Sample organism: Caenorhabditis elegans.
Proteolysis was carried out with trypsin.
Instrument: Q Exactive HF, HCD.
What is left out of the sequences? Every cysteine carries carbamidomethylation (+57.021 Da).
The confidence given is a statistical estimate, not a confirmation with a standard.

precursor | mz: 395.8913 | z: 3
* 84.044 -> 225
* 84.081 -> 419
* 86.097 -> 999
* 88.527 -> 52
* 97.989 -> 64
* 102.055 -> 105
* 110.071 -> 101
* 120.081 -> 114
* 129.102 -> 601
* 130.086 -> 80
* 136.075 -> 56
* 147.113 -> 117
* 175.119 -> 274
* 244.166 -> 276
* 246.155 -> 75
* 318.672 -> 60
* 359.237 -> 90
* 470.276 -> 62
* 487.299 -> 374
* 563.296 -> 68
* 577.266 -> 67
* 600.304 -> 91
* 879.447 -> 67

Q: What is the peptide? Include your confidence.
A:
#1 KVENEVQIAR | 99%

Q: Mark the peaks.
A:
* 175.119 = y1 +R
* 246.155 = y2 +A
* 359.237 = y3 +I
* 487.299 = y4 +Q
* 600.304 = b5
* 470.276 = y4-17
* 84.044 = immonium E-18
* 84.081 = immonium K-17
* 86.097 = immonium L/I
* 102.055 = immonium E

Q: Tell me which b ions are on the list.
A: b5.

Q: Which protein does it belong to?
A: Myosin-1 (myo-1, P02567), residues 1736 to 1745.

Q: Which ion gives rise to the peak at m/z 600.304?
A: m/z 600.304 represents b5, namely the first 5 residues (KVENE), charge 1+.